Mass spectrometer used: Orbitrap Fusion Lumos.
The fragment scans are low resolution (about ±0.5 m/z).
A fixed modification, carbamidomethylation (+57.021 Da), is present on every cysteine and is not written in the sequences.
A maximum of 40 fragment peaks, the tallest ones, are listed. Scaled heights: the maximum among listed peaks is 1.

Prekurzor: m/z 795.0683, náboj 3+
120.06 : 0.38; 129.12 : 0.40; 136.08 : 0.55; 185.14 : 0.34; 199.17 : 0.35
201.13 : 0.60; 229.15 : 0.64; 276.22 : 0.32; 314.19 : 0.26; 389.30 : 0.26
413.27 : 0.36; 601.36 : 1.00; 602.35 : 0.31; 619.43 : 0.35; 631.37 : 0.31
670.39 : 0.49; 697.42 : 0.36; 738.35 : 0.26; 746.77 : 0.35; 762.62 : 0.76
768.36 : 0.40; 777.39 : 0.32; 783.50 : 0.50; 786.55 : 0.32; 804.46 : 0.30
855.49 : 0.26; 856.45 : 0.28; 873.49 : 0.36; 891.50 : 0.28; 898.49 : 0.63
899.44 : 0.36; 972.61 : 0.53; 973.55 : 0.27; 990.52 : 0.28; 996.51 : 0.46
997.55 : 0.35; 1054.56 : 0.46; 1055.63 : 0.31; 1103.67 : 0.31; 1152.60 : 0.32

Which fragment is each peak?
- 276.22: y2 +TR
- 389.30: y3 +I
- 601.36: y5 +PD
- 768.36: y6 +S[Phospho]
- 996.51: y8 +DL
- 1152.60: y10 +GV
- 697.42: y12++ +LQ
- 746.77: y13++ +V
- 229.15: b2 +EV
- 804.46: b7
- 891.50: b8 +S
- 990.52: b9 +V
- 1103.67: b10 +L
- 1054.56: b19++
- 670.39: y6-H3PO4
- 783.50: y7-H3PO4
- 898.49: y8-H3PO4
- 873.49: b8-H2O
- 201.13: a2
- 314.19: a3
- 738.35: y13-NH3++ or y13-H2O++
- 762.62: precursor-H3PO4+++
- 602.35: y5 M+1
- 899.44: y8-H3PO4 M+1
- 997.55: y8 M+1

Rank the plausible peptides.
{"EVLPEHVSVLQGVDLS[Phospho]PDITR": "99%"}

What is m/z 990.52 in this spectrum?
What appears at m/z 990.52 is b9, namely the first 9 residues (EVLPEHVSV), charge 1+.

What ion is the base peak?
The peak at m/z 601.36 belongs to y5, i.e. the last 5 residues (PDITR), charge 1+.

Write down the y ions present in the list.
y2, y3, y5, y6, y8, y10, y12 and y13.